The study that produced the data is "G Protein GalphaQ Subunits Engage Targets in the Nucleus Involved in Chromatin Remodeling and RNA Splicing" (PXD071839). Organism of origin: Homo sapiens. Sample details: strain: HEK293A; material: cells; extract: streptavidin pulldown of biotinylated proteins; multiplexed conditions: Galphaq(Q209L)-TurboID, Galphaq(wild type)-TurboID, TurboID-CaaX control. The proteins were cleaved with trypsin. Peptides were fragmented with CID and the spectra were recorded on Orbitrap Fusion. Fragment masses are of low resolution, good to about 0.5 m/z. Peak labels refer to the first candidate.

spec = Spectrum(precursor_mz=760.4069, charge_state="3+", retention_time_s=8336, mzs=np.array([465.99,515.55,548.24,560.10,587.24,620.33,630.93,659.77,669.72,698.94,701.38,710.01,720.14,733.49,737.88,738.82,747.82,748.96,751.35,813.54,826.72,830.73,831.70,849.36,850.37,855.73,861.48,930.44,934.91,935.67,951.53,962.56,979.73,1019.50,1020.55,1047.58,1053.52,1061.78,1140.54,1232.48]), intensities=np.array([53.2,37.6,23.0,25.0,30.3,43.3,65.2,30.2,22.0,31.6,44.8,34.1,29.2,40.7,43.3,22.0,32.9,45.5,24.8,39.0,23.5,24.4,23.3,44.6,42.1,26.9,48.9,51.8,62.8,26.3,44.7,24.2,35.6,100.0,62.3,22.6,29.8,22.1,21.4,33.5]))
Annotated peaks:
560.10,y9^2
587.24,y4
620.33,b3
630.93,b9^2
659.77,b10^2
710.01,y12^2
733.49,b4
830.73,y14^2
849.36,y6
861.48,b5
962.56,y7
979.73,b15^2
1019.50,y8
1020.55,y8 M+1
1047.58,b7
1053.52,b16^2
1232.48,y10
Leading candidate: (tmtpro)-LSDLQSVNVGLFDQHFR [99%]
Modified residues: a TMTpro tag on the N-terminus
Formula: C96[13C]7H160N26[15N]2O30
Monoisotopic mass: 2278.2031 Da
Mass error: -1.8 ppm
Share of listed intensity explained: 47%
Backbone bonds with an ion: 11 of 16
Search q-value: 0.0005
Taxon: Homo sapiens